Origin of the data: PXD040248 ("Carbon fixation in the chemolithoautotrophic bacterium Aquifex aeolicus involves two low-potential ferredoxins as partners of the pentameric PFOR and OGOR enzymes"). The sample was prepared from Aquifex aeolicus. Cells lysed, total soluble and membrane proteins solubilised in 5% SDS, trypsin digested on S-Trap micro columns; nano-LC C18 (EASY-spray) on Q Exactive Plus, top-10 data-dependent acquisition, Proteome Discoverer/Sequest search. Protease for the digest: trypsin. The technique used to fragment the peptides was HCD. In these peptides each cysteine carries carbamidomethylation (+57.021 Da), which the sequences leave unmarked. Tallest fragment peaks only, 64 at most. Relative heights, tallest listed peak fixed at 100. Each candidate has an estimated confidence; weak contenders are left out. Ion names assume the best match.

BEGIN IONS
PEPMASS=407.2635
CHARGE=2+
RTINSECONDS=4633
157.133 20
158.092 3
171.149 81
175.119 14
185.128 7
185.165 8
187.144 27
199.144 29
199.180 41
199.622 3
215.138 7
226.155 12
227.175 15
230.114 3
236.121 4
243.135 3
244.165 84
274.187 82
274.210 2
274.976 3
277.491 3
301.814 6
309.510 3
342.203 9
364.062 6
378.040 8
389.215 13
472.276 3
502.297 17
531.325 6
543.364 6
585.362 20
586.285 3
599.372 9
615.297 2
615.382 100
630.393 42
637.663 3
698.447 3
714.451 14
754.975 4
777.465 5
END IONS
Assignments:
615.38	y5
274.19	y2
171.15	a2
199.18	internal LL-CO
199.14	b2
502.30	y4
227.18	internal LL
175.12	y1
714.45	y6
389.22	y3
342.20	internal LLD
158.09	y1-NH3
Candidates, best first:
1. VVLLDVR 99%
Mods: none | Matched intensity: 57% | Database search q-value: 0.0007 | Precursor neutral mass: 812.512 Da | Order not shown by the fragments: none